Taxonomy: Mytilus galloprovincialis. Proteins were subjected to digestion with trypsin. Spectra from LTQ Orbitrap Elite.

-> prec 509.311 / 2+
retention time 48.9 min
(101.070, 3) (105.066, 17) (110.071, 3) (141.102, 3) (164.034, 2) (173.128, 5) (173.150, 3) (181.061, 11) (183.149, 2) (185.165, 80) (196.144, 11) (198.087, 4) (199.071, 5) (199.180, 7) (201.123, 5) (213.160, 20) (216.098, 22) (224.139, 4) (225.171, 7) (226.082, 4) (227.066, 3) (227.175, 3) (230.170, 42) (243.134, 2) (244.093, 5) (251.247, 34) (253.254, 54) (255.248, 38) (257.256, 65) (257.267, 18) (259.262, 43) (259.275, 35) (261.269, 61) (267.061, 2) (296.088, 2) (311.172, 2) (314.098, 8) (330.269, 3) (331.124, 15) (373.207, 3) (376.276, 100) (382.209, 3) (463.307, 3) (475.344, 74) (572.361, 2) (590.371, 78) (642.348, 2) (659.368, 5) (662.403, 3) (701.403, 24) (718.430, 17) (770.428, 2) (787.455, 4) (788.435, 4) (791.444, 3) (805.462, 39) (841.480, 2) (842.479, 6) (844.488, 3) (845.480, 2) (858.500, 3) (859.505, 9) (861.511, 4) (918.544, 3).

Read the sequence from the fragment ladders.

Charge 2+ and m/z 509.311 put the neutral mass of the precursor at 1016.607 Da.

Reading the y ions from the C-terminus, with water plus a proton (19.018) as the start:
y1 376.276: +357.258 = K(+229.16)
y2 475.344: +99.068 = V
y3 590.371: +115.027 = D
y4 718.430: +128.059 = Q
y5 805.462: +87.032 = S
y6 918.544: +113.082 = L/I
How far from the last y ion to MH+? 99.07 = V

The b series is read from the N-terminus and starts from a proton (1.007):
b2 213.160: +212.153 = tentatively L/I + V, order unknown
b ion 642.348: +429.188 = residues not identified by this step
Interval from the last b ion to the full peptide (MH+ less H2O): 357.26 = K(+229.16)

Matched to VLSQDVK(tmt), 1016.607 Da calc. These steps cannot tell L from I.

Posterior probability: 0.99
Matched peaks: 376.276 y1 | 185.165 a2 | 590.371 y3 | 475.344 y2 | 230.170 intact tag | 805.462 y5 | 701.403 y4-NH3 | 216.098 SQ internal | 213.160 b2 | 718.430 y4 | 331.124 SQD internal | 244.093 QD internal | 201.123 LS internal | 173.128 LS-CO internal | 787.455 y5-H2O | 198.087 SQ-H2O internal | 788.435 y5-NH3 | 918.544 y6 | 101.070 imm(Q) | 642.348 b6 | 572.361 y3-H2O